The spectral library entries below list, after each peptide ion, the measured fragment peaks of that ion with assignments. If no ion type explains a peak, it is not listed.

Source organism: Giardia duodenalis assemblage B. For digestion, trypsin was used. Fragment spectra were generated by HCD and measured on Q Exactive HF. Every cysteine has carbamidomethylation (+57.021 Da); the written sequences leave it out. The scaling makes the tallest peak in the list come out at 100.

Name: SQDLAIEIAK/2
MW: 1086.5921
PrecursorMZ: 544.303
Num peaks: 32
84.045 12 immonium E-H2O
84.081 20 immonium K-NH3
86.097 94 immonium L/I
101.071 31 immonium Q
129.102 32 y1-H2O
130.087 14 y1-NH3
147.113 33 y1
157.133 26 LA-CO internal
185.129 19 LA internal
188.103 10 a2
198.087 13 b2-H2O
199.072 33 b2-NH3
200.140 9 y2-H2O
201.124 13 y2-NH3
216.098 100 b2
218.150 34 y2
229.118 9 DL internal
243.134 17 IE internal
300.156 24 DLA internal
314.098 25 b3-NH3
314.172 23 AIE internal
331.125 63 b3
331.233 37 y3
413.238 12 DLAI internal
427.256 22 LAIE internal
460.276 33 y4
491.786 13 y9-H2O++
573.363 40 y5
644.400 60 y6
757.483 29 y7
872.511 92 y8
983.539 14 y9-NH3
Reliability: 0.99

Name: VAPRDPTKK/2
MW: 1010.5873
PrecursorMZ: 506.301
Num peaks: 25
70.066 19 immonium P
72.082 26 immonium V
84.082 70 immonium K-NH3
88.040 6 immonium D
101.108 10 immonium K
112.087 7 immonium R-NH3
129.102 100 y1-H2O
130.087 26 y1-NH3
143.118 32 a2
147.113 46 y1
171.113 26 b2
257.196 5 y2-H2O
275.209 15 y2
327.202 8 PTK internal
369.186 6 PRD internal
421.247 14 y7++
455.298 8 y4-H2O
473.309 52 y4
497.290 9 precursor-H2O++
539.294 100 b5
695.381 13 PRDPTK internal
719.382 6 b7-H2O
737.398 9 b7
841.484 13 y7
865.492 28 b8
Reliability: 0.98

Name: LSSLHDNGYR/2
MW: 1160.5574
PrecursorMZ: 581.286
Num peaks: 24
86.097 99 immonium L/I
88.040 10 immonium D
110.072 73 immonium H
136.076 22 immonium Y
173.128 34 a2
175.119 63 y1
183.113 18 b2-H2O
201.123 17 b2
270.145 57 b3-H2O
288.154 14 b3
381.169 100 y6++
437.711 25 y7++
472.221 10 y8-H2O++
481.228 33 y8++
509.245 48 y4
524.743 57 y9++
572.280 24 precursor-H2O++
572.772 44 precursor-NH3++
624.275 61 y5
743.322 10 y6-H2O
761.333 84 y6
874.403 14 y7
961.434 23 y8
1048.469 16 y9
Reliability: 0.99

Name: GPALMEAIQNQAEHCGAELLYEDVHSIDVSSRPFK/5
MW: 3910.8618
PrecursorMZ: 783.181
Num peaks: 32
294.180 17 y2
311.207 48 a4
314.171 10 EAI internal
332.127 29 MEA internal
339.203 26 b4
391.233 9 y3
470.243 15 b5
593.626 9 y15+++
593.963 11 y15+++ 13C
599.287 14 b6
636.835 25 y11++
670.319 18 b7
686.370 20 y12++
721.403 18 y6
743.889 20 y13++
799.395 10 y14-H2O++
808.406 40 y14++
820.481 19 y7
881.419 10 y15-NH3++
889.936 100 y15++
935.500 21 y8
946.480 40 y16++
954.428 19 b18++
1001.154 34 y26+++
1003.026 18 y17++
1043.829 22 y27+++
1048.560 12 y9
1067.537 14 y18++
1105.197 19 y29+++
1135.615 26 y10
1272.663 13 y11
1630.730 12 b30-H2O++
Reliability: 0.99